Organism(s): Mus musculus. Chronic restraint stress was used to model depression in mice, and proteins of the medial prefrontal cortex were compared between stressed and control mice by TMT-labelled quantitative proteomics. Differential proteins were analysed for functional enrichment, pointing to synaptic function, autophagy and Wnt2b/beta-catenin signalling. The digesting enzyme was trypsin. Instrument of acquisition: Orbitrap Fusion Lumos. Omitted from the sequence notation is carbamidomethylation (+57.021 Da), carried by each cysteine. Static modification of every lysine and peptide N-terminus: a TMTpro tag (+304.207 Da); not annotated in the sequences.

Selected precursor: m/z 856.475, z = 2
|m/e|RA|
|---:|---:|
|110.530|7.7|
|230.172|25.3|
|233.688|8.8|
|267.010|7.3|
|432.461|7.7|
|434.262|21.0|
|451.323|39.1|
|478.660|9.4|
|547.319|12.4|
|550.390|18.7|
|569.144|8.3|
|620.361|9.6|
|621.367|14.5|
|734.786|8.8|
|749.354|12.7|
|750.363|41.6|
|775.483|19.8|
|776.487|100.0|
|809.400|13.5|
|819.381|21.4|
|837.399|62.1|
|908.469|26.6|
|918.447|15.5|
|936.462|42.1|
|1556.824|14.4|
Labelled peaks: {"y1": 451.323, "y2": 550.390, "y4": 776.487, "b1": 434.262, "b4": 750.363, "b5": 837.399, "b6": 936.462, "b5-H2O": 819.381, "b6-H2O": 918.447, "a5": 809.400, "a6": 908.469}
Candidate sequences:
1. ESNDSVPEVK: very strong
Elemental formula: C61[13C]14H124N14[15N]4O26
Calculated monoisotopic mass: 1710.9285 Da
Source protein: Hydroxysteroid dehydrogenase-like protein 2 (Hsdl2, Q2TPA8)
Taxon: Mus musculus
Precursor neutral mass: 1710.935 Da